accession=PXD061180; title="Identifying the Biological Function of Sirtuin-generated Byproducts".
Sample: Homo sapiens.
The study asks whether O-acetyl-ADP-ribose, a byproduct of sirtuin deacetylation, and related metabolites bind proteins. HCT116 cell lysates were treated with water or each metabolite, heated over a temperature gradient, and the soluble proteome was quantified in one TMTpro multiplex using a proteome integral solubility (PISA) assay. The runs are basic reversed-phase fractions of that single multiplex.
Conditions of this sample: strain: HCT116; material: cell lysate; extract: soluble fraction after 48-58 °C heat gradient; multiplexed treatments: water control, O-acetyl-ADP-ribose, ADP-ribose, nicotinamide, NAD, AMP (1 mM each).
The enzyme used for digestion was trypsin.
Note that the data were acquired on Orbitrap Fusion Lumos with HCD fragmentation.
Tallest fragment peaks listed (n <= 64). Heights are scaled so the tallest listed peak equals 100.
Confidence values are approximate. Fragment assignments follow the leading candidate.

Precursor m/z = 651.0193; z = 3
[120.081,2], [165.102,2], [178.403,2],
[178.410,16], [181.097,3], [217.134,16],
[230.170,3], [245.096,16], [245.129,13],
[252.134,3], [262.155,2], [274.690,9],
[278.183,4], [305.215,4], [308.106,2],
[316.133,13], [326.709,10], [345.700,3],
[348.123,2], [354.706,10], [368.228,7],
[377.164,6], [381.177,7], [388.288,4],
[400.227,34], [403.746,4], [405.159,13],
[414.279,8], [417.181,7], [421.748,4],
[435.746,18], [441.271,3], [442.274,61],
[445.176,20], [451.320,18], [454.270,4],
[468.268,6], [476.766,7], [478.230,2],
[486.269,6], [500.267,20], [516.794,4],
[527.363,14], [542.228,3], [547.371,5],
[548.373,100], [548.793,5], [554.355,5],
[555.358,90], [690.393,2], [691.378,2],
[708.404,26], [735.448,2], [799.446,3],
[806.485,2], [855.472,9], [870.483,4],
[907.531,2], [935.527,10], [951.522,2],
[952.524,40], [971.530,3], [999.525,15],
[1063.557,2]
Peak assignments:
- 120.081: immonium F
- 217.134: internal PF-CO
- 245.096: internal PM[Oxidation]
- 245.129: internal PF
- 274.690: y2++
- 278.183: b2++
- 305.215: cleaved tag
- 308.106: internal FC[Carbamidomethyl]
- 316.133: internal PM[Oxidation]A
- 326.709: b3++
- 348.123: internal M[Oxidation]AE
- 354.706: y3++
- 400.227: b4++
- 405.159: internal PFC[Carbamidomethyl]
- 414.279: a1
- 435.746: b5++
- 442.274: b1
- 445.176: internal PM[Oxidation]AE
- 451.320: y1
- 476.766: y5++
- 500.267: b6++
- 527.363: a2
- 542.228: internal PM[Oxidation]AEP
- 548.373: y2
- 548.793: b7++
- 555.358: b2
- 690.393: y3-H2O
- 691.378: y3-NH3
- 708.404: y3
- 735.448: b4-CH4SO
- 799.446: b4
- 806.485: b5-CH4SO
- 855.472: y4
- 870.483: b5
- 935.527: b6-CH4SO
- 952.524: y5
- 971.530: a6
- 999.525: b6
- 1063.557: y6-H2O
Hits:
- [TMTpro]-HIPM[Oxidation]AEPFC[Carbamidomethyl]PK[TMTpro] (0.99)
Modifications: a TMTpro tag on the N-terminus, oxidation on M4, carbamidomethylation on C9 and a TMTpro tag on K11 | Error: +0.4 ppm | Share of listed intensity explained: 85% | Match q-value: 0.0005 | Protein match: S-methyl-5'-thioadenosine phosphorylase (MTAP, Q13126) | Taxon: Homo sapiens | Termini: one end was not made by the enzyme | Order taken from the database: none